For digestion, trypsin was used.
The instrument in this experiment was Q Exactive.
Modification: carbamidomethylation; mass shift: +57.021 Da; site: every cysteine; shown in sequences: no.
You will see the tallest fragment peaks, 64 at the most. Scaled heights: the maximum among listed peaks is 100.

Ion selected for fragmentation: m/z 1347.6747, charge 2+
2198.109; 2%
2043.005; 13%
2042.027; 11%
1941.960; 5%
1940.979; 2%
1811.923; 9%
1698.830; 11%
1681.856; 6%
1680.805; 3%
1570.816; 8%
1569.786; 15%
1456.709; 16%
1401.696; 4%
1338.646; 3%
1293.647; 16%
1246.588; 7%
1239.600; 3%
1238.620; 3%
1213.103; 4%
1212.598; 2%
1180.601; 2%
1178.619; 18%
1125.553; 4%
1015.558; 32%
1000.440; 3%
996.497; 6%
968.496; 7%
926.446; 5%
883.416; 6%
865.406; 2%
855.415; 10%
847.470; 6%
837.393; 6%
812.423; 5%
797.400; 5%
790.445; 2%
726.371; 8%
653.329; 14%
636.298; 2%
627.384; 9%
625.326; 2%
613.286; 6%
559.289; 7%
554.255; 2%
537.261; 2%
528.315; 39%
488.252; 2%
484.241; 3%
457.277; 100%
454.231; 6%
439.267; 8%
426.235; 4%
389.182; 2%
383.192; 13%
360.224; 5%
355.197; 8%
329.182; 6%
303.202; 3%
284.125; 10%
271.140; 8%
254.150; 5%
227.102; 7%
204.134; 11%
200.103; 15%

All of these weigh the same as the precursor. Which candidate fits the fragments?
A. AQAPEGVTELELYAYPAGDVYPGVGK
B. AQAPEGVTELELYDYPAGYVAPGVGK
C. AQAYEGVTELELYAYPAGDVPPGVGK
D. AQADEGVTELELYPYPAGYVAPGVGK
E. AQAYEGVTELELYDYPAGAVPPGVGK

B
Matched b and y ions by option: 22 for A, 28 for B, 7 for C, 13 for D and 7 for E.

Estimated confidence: confident
Fragment matches: 457.277 [y5] | 528.315 [y6] | 1015.558 [y11] | 1178.619 [y12] | 1293.647 [y13] | 1456.709 [y14] | 1569.786 [y15] | 200.103 [b2] | 653.329 [b7] | 383.192 [internal PEGV] | 204.134 [y2] | 1698.830 [y16] | 2042.027 [y19] | 284.125 [internal PEG] | 855.415 [a9] | 1811.923 [y17] | 627.384 [y7] | 271.140 [b3] | 559.289 [internal PAGYVA] | 227.102 [internal PE] | 996.497 [b10] | 883.416 [b9] | 847.470 [y9] | 613.286 [internal PEGVTE] | 254.150 [internal PGV] | 360.224 [y4] | 1213.103 [y23^2 isotope] | 1401.696 [b13] | 1125.553 [b11] | 1338.646 [parent-H2O^2] | 1680.805 [y16-H2O] | 1239.600 [y24-NH3^2] | 1238.620 [b12] | 303.202 [y3] | 484.241 [internal PEGVT] | 636.298 [b7-NH3] | 1212.598 [y23^2] | 625.326 [a7] | 865.406 [b9-H2O] | 790.445 [y8] | 389.182 [internal YPAG] | 554.255 [b6] | 2198.109 [y21] | 1940.979 [y18] | 488.252 [internal PAGYV]